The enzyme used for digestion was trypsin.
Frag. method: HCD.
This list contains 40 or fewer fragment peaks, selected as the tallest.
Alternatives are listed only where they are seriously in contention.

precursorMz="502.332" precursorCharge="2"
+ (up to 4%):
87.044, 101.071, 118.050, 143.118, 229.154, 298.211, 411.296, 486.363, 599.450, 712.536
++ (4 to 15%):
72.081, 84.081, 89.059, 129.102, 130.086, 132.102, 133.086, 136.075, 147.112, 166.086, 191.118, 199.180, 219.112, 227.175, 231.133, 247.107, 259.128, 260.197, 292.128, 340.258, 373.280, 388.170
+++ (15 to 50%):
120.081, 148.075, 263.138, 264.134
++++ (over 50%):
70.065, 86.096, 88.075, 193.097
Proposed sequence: [+57.0215]-YALLLLLK
Confidence in the match: moderate
Neutral mass: 1002.649 Da
Fragment ions:
- 84.081: imm K-17
- 86.096: imm L/I
- 129.102: y1-18
- 130.086: y1-17
- 136.075: imm Y
- 147.112: y1
- 193.097: a1
- 199.180: int(LL-28)
- 227.175: int(LL)
- 260.197: y2
- 264.134: a2
- 292.128: b2
- 298.211: int(ALL)
- 340.258: int(LLL)
- 373.280: y3
- 411.296: int(ALLL)
- 486.363: y4
- 599.450: y5
- 712.536: y6